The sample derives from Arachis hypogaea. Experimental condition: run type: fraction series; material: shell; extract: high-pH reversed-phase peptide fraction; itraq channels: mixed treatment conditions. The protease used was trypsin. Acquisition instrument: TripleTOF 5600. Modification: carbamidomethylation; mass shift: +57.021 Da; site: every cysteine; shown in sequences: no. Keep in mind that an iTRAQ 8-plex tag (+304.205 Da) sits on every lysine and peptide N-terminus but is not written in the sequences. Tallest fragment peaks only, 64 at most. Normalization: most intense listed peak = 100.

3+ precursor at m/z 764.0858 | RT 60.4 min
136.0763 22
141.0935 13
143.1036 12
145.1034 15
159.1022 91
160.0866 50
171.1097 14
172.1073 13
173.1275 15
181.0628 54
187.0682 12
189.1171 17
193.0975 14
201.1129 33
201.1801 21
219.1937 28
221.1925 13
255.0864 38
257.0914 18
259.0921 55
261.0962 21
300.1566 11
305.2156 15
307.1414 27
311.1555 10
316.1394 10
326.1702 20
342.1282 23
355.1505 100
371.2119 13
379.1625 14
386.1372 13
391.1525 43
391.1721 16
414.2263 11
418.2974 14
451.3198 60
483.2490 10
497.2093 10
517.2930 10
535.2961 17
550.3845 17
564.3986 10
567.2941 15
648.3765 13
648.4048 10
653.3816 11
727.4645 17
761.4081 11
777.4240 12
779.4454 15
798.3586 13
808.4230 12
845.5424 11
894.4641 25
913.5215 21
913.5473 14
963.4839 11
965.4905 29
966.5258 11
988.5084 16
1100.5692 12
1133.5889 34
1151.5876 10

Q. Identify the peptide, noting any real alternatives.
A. ETLMDAVSILGEYLK (99%)

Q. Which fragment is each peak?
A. y1 at 451.32, y2 at 564.40, y3 at 727.46, y5 at 913.52, b2 at 535.30, b3 at 648.38, b5 at 894.46, b6 at 965.49, b8 at 1151.59, b2-H2O at 517.29, b4-H2O at 761.41, b8-H2O at 1133.59, internal LGE at 300.16, Y immonium at 136.08

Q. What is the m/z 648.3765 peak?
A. m/z 648.3765 is due to b3, that is, the first 3 residues (ETL), charge 1+.

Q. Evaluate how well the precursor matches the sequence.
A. We calculate m/z 764.0990, so the error is -17.3 ppm.